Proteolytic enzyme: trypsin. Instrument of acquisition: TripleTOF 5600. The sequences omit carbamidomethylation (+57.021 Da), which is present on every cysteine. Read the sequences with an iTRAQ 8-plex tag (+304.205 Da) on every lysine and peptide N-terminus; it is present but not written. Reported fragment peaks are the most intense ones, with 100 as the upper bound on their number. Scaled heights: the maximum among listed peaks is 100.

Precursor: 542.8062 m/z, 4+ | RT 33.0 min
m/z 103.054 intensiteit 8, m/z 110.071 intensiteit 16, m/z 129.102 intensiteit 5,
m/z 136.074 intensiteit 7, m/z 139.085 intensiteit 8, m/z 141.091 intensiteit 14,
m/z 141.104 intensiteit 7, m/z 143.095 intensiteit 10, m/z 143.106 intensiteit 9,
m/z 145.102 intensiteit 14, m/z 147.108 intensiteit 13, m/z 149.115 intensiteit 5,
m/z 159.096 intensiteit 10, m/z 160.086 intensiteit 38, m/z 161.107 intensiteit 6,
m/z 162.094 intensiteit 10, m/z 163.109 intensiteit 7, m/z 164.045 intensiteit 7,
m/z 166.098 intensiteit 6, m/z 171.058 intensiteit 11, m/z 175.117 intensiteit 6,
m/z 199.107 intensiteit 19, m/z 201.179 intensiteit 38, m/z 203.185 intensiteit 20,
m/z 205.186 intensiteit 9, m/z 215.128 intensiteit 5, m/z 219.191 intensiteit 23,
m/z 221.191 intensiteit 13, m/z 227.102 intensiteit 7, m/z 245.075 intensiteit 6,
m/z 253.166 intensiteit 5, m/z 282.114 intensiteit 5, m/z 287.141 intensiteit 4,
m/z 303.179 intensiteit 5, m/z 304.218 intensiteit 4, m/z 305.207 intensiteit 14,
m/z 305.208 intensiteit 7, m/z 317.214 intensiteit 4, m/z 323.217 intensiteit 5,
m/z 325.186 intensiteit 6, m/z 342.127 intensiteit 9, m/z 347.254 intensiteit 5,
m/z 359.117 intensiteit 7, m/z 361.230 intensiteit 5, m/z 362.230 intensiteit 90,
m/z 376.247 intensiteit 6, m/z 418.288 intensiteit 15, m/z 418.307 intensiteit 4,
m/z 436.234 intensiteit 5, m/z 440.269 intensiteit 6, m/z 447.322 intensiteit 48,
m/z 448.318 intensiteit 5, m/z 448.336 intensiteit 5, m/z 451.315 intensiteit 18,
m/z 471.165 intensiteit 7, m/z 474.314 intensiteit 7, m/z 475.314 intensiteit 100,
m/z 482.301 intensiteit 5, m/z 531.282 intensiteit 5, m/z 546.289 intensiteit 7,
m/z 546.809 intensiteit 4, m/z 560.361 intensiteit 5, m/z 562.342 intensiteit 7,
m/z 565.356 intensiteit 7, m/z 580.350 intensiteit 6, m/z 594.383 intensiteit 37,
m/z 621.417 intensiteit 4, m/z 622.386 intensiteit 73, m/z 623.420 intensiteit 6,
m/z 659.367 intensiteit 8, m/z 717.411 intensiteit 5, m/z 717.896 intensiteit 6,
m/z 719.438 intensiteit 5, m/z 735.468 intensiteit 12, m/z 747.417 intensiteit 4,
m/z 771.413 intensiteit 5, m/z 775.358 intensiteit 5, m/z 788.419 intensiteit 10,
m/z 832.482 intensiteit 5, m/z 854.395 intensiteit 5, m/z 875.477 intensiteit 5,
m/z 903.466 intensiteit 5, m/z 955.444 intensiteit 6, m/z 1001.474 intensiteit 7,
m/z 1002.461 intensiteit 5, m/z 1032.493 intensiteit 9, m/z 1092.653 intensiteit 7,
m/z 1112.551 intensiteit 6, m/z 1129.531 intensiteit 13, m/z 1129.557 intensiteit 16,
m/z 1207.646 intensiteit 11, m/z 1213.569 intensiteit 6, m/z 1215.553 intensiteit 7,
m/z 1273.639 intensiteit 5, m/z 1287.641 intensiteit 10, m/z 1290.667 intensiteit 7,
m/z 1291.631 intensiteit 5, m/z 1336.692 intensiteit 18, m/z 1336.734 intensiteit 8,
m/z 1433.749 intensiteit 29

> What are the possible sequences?
1. GLFLPEDENLREK - firm, 99%

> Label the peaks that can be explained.
305.208,whole tag
342.127,int. PED
359.117,int. DEN
362.230,b1
447.322,a2
451.315,y1
475.314,b2
482.301,y5 2+
546.809,y6 2+
562.342,y2-H2O
580.350,y2
594.383,a3
622.386,b3
719.438,y3-NH3
735.468,b4
1207.646,y7
1336.692,y8
1433.749,y9

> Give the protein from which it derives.
Aspartyl/asparaginyl beta-hydroxylase (Asph, Q8BSY0), residues 593 to 605.

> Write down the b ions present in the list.
b1, b2, b3 and b4.

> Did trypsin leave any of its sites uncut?
No cut occurred after R11, so the count is 1.

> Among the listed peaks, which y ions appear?
y1, y2, y5, y6, y7, y8 and y9.